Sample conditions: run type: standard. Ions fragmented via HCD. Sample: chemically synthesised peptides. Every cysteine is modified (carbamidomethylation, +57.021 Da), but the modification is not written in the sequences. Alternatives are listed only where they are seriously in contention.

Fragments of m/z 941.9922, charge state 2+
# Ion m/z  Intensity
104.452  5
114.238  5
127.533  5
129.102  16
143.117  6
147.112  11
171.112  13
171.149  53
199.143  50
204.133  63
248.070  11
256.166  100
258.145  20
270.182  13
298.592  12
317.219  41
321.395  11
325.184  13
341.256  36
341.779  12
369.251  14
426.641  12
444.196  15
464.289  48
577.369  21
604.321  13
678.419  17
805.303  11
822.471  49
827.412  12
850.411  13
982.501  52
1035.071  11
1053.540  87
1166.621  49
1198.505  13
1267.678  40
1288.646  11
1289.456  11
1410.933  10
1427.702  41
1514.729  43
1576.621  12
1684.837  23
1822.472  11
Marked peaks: 129.102 y1-H2O; 143.117 int(GL-CO); 147.112 y1; 171.112 int(GL); 171.149 a2; 199.143 b2; 204.133 y2; 248.070 int(SC); 256.166 b3; 258.145 int(GLS); 270.182 int(VGL); 317.219 y3; 341.256 a4; 369.251 b4; 464.289 y4; 577.369 y5; 678.419 y6; 822.471 y8; 982.501 y9; 1053.540 y10; 1166.621 y11; 1267.678 y12; 1427.702 y13; 1514.729 y14; 1684.837 y16
Sequence: VVGLSCTLACGSTLFLGK (almost certain)
Modified residues: only the fixed ones; Mass error: +0.3 ppm; Share of listed intensity explained: 81%; Bond coverage: 15 of 17; Order not fixed by the main ion series: G11-S12